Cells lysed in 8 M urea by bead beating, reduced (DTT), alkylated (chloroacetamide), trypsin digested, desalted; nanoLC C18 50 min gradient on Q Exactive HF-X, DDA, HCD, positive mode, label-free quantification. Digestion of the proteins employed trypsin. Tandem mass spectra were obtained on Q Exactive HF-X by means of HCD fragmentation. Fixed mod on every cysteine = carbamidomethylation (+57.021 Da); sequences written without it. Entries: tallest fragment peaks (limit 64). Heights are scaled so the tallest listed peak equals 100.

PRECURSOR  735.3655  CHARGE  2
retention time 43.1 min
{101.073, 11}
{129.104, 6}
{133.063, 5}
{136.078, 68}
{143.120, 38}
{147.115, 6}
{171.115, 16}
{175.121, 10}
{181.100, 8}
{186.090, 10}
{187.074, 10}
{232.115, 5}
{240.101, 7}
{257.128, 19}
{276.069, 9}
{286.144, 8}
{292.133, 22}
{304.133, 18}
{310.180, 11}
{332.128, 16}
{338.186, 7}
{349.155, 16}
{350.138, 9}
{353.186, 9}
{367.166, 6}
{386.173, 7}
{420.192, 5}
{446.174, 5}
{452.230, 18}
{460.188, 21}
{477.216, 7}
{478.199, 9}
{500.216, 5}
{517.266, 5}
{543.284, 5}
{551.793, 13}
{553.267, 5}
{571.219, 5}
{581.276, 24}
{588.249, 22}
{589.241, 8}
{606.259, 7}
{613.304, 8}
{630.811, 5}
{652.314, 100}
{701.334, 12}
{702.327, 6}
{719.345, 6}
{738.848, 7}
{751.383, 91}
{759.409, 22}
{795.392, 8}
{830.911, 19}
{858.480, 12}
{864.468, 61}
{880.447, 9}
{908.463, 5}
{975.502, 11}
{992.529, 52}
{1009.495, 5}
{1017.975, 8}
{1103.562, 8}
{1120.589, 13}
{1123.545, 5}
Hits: {"EGYQQLVAENYR": "99%"}
Molecular formula: C64H96N18O22
Calculated monoisotopic mass: 1468.6947 Da
Bond coverage: 10 of 11
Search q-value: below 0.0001
Protein's organism: Carnobacterium divergens
Precursor neutral mass: 1468.716 Da
Identified fragments: y5 (652.31) | y6 (751.38) | Y immonium (136.08) | y7 (864.47) | y8 (992.53) | int VA-CO (143.12) | y4 (581.28) | int YQ (292.13) | b5-H2O (588.25) | b4-H2O (460.19) | int QQ (257.13) | y3 (452.23) | int VA (171.12) | int GYQ (349.16) | b3-H2O (332.13) | y9 (1120.59) | y9-H2O++ (551.79) | b6-H2O (701.33) | Q immonium (101.07) | y8-NH3 (975.50) | b2 (187.07) | y1 (175.12) | b3 (350.14) | b4 (478.20) | y9-NH3 (1103.56) | b5 (606.26) | int GYQQ (477.22) | y2 (338.19) | b6 (719.35) | int YQQ (420.19)